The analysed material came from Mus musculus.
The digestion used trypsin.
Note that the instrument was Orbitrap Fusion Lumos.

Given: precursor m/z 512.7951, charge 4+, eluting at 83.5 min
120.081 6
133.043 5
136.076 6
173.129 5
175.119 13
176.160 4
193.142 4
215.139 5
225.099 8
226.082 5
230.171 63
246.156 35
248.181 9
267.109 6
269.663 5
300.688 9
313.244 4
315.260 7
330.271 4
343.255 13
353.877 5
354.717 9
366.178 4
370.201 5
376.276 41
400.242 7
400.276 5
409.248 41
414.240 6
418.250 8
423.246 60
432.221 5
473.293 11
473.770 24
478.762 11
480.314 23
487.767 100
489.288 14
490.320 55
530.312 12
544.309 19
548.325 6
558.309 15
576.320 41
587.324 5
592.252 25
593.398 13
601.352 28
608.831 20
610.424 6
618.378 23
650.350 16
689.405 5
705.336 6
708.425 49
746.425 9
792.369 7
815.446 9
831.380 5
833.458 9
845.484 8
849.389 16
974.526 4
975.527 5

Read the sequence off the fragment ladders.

The precursor appears at m/z 512.7951 with charge 4+; its neutral mass is 2047.151 Da.

Take water plus a proton (19.018) as the start and read the y series from the C-terminus:
y1 376.276: +357.258 = K(+229.16)
y2 490.320: +114.044 = N
y3 618.378: +128.058 = Q
Last y ion to whole peptide (MH+): 1429.78 = a stretch that the mass alone does not identify

b series, reading in from the N-terminus, initial value a proton (1.007):
b1 343.255: +342.248 = L/I with the terminal +229.16
b2 480.314: +137.059 = H
b3 593.398: +113.084 = L/I
b4 708.425: +115.027 = D
b5 845.484: +137.059 = H
b6 974.526: +129.042 = E

From b 974.526, y 618.378 and the neutral mass: 456.26 = a stretch that the mass alone does not identify

Sequence with mass gaps: (+229.16)-LHLDHE{456.26}QNK(+229.16). L = Leu or Ile.

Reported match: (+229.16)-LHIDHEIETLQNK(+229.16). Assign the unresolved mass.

The gap of 456.26 is IETL, calculated 456.258.
Peptide mass: 2047.147 Da (calculated).

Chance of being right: 99%
Peak identities:
- 215.139: internal-TL
- 230.171: intact tag
- 267.109: internal-HE
- 315.260: a1
- 343.255: b1
- 354.717: b4^2+
- 366.178: internal-HID
- 376.276: y1
- 414.240: b5-H2O^2+
- 423.246: b5^2+
- 473.293: y2-NH3
- 478.762: b6-H2O^2+
- 480.314: b2
- 487.767: b6^2+
- 490.320: y2
- 544.309: b7^2+
- 593.398: b3
- 601.352: y3-NH3
- 608.831: b8^2+
- 618.378: y3
- 650.350: b9-H2O^2+
- 708.425: b4
- 845.484: b5
- 974.526: b6
- 975.527: b6 M+1